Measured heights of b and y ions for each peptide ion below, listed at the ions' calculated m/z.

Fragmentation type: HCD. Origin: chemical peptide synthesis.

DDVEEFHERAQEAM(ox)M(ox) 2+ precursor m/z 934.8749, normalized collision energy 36
166.053	69	y1
231.061	100	b2
313.089	35	y2
330.130	85	b3
384.126	7	y3
459.172	34	b4
579.247	11	b9++
588.215	15	b5
614.765	13	b10++
678.794	23	b11++
743.316	23	b12++
778.834	5	b13++
872.342	7	b7

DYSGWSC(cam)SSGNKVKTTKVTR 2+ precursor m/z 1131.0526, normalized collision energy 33
175.119	47	y1
276.167	21	y2
279.098	26	b2
375.235	23	y3
503.330	26	y4
604.378	35	y5
696.262	18	b6
703.410	19	y13++
705.425	79	y6
783.425	28	y14++
826.941	71	y15++
833.520	97	y7
919.981	43	y16++
932.589	58	y8
948.491	60	y17++
992.007	62	y18++
1060.684	39	y9
1073.539	100	y19++
1231.748	19	y11
1405.812	20	y13

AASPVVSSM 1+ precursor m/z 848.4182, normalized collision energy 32
143.081	6	b2
150.058	7	y1
230.114	21	b3
237.090	31	y2
324.122	11	y3
327.166	26	b4
423.191	18	y4
426.235	100	b5
525.303	47	b6
612.335	11	b7
619.312	56	y6
699.367	3	b8
706.344	8	y7

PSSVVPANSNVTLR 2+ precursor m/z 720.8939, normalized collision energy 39
175.119	42	y1
185.092	21	b2
272.124	33	b3
288.203	7	y2
371.193	23	b4
470.261	2	b5
488.319	3	y4
803.437	4	y7
874.474	7	y8
971.527	100	y9
1070.595	15	y10
1256.696	6	y12
1343.728	5	y13

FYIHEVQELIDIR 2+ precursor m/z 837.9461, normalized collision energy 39
175.119	20	y1
288.203	100	y2
311.139	15	b2
403.230	4	y3
424.223	1	b3
516.314	1	y4
561.282	4	b4
626.338	3	y10++
629.398	7	y5
690.325	7	b5
758.441	5	y6
789.393	2	b6
886.499	9	y7
917.452	2	b7
985.568	20	y8
1046.494	2	b8
1114.610	21	y9
1251.669	12	y10
1364.753	2	y11